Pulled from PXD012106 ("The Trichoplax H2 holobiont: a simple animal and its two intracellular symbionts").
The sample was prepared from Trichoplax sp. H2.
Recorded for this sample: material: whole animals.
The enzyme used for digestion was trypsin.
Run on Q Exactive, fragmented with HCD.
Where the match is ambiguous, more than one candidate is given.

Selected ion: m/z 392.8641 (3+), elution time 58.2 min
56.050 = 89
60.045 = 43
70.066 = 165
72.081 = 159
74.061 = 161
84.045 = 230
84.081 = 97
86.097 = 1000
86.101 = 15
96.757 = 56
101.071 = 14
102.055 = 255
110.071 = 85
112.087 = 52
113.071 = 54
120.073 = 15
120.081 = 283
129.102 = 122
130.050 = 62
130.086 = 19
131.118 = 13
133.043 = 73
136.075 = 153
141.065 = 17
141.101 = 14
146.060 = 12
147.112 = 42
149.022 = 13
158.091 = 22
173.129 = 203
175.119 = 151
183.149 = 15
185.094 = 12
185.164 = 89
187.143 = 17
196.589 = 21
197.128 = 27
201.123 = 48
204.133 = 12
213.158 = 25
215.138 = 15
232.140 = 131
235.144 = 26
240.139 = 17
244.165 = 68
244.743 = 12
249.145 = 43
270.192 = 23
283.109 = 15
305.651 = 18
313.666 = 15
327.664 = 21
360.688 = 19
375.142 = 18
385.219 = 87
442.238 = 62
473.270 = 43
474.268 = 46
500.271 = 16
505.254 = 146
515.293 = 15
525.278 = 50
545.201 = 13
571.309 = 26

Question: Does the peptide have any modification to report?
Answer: Yes, this peptide has carbamidomethylation on C8.

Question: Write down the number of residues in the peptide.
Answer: It contains 10 residues.

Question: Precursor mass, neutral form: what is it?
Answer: Neutral mass: 1175.570 Da; formula: (m/z − 1.00728) × 3.

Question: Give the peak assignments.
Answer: 175.119: y1, 232.140: y2, 196.589: y3 2+, 505.254: y4, 270.192: b2, 385.219: b3, 442.238: b4, 158.091: y1-NH3, 375.142: y3-NH3, 525.278: b5-H2O, 327.664: b6-H2O 2+, 74.061: imm(T), 84.045: imm(E-H2O), 86.097: imm(L/I), 102.055: imm(E), 112.087: imm(R-NH3), 133.043: imm(C(cam))

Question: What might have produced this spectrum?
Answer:
- RLDGTELC[Carbamidomethyl]GR | confident

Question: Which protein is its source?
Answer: RRM domain-containing protein (TRIADDRAFT_23659, B3RTL0, Trichoplax adhaerens), residues 160 to 169.

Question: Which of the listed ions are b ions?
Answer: b2, b3 and b4.

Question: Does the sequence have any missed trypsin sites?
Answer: Missed cleavage count: 1; located after R1.